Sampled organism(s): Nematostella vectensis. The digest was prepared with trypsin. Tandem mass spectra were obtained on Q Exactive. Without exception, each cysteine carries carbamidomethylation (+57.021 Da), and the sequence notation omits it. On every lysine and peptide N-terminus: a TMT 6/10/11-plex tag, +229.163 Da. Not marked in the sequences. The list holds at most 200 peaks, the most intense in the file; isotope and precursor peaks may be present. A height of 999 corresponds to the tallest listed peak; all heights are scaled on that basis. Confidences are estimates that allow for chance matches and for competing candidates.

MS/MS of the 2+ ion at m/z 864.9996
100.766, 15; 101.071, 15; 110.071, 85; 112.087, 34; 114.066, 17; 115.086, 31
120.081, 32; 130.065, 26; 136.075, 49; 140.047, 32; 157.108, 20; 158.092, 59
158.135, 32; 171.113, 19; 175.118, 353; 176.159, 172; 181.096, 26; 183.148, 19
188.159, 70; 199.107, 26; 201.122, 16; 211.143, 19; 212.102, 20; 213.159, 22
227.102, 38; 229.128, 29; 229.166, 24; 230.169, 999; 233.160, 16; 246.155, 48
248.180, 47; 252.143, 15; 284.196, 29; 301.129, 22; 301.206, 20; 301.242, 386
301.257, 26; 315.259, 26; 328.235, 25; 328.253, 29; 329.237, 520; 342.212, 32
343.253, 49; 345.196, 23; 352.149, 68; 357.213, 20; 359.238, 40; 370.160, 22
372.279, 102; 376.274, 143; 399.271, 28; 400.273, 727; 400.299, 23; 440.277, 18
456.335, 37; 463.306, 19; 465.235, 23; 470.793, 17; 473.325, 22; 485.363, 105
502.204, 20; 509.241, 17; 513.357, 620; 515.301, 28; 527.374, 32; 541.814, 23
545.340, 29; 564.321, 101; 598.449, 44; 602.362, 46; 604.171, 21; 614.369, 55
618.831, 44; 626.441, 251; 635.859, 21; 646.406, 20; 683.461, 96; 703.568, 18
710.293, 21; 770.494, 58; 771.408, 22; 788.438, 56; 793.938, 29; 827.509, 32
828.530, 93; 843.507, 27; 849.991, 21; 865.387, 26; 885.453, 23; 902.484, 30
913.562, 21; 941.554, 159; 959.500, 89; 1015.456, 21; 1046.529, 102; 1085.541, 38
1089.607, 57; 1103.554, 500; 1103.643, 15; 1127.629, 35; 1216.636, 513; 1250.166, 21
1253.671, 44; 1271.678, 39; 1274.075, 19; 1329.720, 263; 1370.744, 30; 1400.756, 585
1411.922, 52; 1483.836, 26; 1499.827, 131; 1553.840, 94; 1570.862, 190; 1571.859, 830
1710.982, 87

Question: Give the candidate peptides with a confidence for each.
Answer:
1. VAIIGSGNWGSVIAR, probability 0.99

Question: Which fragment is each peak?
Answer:
  112.087 immonium R-NH3
  157.108 y1-H2O
  158.092 y1-NH3
  171.113 int. IG
  175.118 y1
  213.159 int. VI
  229.128 y2-NH3
  230.169 cleaved tag
  246.155 y2
  284.196 int. IIG
  301.129 int. NW
  301.242 a1
  329.237 b1
  342.212 y3-NH3
  357.213 int. GSVI
  359.238 y3
  372.279 a2
  400.273 b2
  485.363 a3
  513.357 b3
  545.340 y5
  598.449 a4
  602.362 y6
  626.441 b4
  683.461 b5
  770.494 b6
  771.408 y7-NH3
  788.438 y7
  827.509 b7
  885.453 y8-NH3
  902.484 y8
  913.562 a8
  941.554 b8
  959.500 y9
  1046.529 y10
  1085.541 y11-H2O
  1103.554 y11
  1127.629 b9
  1216.636 y12
  1253.671 b11-H2O
  1271.678 b11
  1329.720 y13
  1370.744 b12
  1400.756 y14
  1483.836 b13

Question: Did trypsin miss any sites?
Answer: No.

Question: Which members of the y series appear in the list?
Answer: y1, y2, y3, y5, y6, y7, y8, y9, y10, y11, y12, y13 and y14.

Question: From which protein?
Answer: Glycerol-3-phosphate dehydrogenase [NAD(+)] (NEMVEDRAFT_v1g211642, A7SFV6), residues 9 to 23.